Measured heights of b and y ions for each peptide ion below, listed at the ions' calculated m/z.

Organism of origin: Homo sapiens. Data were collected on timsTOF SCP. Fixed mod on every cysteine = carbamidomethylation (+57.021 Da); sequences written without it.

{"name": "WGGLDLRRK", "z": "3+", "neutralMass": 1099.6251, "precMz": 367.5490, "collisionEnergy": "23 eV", "peakList": {"244.108": [64.8, "b2"],"286.703": [100.0, "y4^2"],"303.214": [49.0, "y2"],"400.759": [48.3, "y6^2"],"429.269": [37.2, "y7^2"],"457.780": [54.5, "y8^2"],"687.426": [30.3, "y5"]}}

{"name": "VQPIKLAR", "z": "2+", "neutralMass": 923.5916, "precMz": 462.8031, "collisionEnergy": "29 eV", "peakList": {"325.187": [77.4, "b3"],"359.240": [100.0, "y3"],"487.335": [88.7, "y4"],"600.419": [62.0, "y5"],"697.472": [77.4, "y6"]}}

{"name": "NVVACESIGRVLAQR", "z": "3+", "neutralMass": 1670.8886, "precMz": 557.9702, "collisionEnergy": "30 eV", "peakList": {"303.178": [38.1, "y2"],"313.187": [84.1, "b3"],"374.215": [52.4, "y3"],"384.224": [32.5, "b4"],"487.299": [70.7, "y4"],"500.307": [34.1, "y9^2"],"564.828": [77.8, "y10^2"],"586.367": [52.4, "y5"],"644.843": [42.1, "y11^2"],"680.362": [100.0, "y12^2"],"729.896": [59.5, "y13^2"],"999.606": [7.9, "y9"],"1128.648": [16.7, "y10"]}}

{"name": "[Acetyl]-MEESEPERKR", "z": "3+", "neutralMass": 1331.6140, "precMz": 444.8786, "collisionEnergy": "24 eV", "peakList": {"303.101": [15.4, "b2"],"303.214": [19.2, "y2"],"343.209": [52.2, "y5^2"],"407.730": [31.7, "y6^2"],"451.246": [58.6, "y7^2"],"459.315": [29.2, "y3"],"515.767": [53.2, "y8^2"],"580.289": [100.0, "y9^2"],"588.358": [17.6, "y4"],"685.410": [21.5, "y5"],"901.485": [18.6, "y7"]}}

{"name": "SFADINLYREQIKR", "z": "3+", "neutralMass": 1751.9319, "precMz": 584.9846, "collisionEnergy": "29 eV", "peakList": {"235.108": [14.4, "b2"],"306.145": [19.0, "b3"],"416.298": [12.7, "y3"],"421.172": [17.9, "b4"],"496.785": [28.8, "y7^2"],"534.256": [10.7, "b5"],"544.357": [6.9, "y4"],"553.327": [5.8, "y8^2"],"610.349": [23.3, "y9^2"],"666.891": [23.9, "y10^2"],"673.399": [8.4, "y5"],"724.404": [67.4, "y11^2"],"759.923": [100.0, "y12^2"],"829.500": [14.1, "y6"],"833.457": [14.7, "y13^2"]}}

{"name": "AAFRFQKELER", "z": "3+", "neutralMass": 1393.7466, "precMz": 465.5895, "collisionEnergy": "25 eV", "peakList": {"417.246": [72.9, "y3"],"489.761": [78.4, "b8^2"],"546.288": [100.0, "y4"],"546.303": [9.9, "b9^2"],"553.309": [77.5, "y8^2"],"593.319": [39.6, "b5"],"626.844": [82.9, "y9^2"],"662.362": [70.3, "y10^2"],"674.383": [60.4, "y5"],"721.378": [37.8, "b6"]}}

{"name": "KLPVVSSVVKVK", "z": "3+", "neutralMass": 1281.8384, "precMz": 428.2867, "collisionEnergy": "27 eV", "peakList": {"237.176": [21.6, "y4^2"],"242.186": [32.8, "b2"],"246.181": [100.0, "y2"],"339.239": [23.9, "b3"],"374.276": [46.3, "y3"],"438.307": [37.3, "b4"],"455.292": [44.8, "b9^2"],"473.345": [52.2, "y4"],"521.337": [50.7, "y10^2"],"537.376": [18.7, "b5"],"572.413": [29.1, "y5"],"659.445": [8.2, "y6"],"746.477": [40.3, "y7"],"845.545": [33.6, "y8"],"944.614": [17.2, "y9"],"1041.667": [6.7, "y10"]}}